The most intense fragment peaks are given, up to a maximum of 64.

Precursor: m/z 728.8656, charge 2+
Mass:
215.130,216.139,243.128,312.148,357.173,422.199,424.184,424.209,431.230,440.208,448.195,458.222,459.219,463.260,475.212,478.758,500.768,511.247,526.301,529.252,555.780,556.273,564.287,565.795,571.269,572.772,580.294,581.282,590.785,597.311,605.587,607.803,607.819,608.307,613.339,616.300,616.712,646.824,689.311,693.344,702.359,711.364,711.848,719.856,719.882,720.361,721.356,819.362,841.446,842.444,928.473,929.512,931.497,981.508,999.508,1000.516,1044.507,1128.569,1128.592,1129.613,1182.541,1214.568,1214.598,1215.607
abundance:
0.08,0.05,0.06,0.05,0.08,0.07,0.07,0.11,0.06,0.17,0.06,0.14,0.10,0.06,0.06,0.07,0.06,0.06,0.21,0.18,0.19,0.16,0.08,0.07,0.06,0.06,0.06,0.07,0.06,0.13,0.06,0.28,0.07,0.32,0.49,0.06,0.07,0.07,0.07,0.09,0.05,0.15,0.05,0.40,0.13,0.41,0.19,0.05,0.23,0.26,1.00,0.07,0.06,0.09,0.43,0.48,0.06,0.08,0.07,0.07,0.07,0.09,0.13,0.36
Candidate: ELSQASLDSITHR
Confidence: very strong
Calculated monoisotopic mass: 1455.7318 Da
Precursor error: -10.4 ppm
Explained intensity: 61%
Backbone bonds with an ion: 8 of 12
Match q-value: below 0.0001
Measured neutral mass: 1455.717 Da
Termini: one end was not made by the enzyme
Peak annotations:
m/z 928.473: y8+
m/z 613.339: y5+
m/z 1000.516: y9+ M+1
m/z 999.508: y9+
m/z 720.361: parent-NH3++
m/z 719.856: parent-H2O++
m/z 608.307: y11++ M+1
m/z 607.803: y11++
m/z 841.446: y7+
m/z 526.301: y4+
m/z 555.780: y10-NH3++
m/z 529.252: b5+
m/z 440.208: b4-H2O+
m/z 711.364: b7-H2O+
m/z 458.222: b4+
m/z 1214.598: y11+
m/z 981.508: y9-H2O+
m/z 564.287: y10++
m/z 243.128: b2+
m/z 1044.507: b10+
m/z 511.247: b5-H2O+
m/z 312.148: b3-H2O+

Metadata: Recorded for this sample: organism: Macaca fascicularis; material: sperm. Digestion was done with trypsin. These spectra were measured on timsTOF Pro.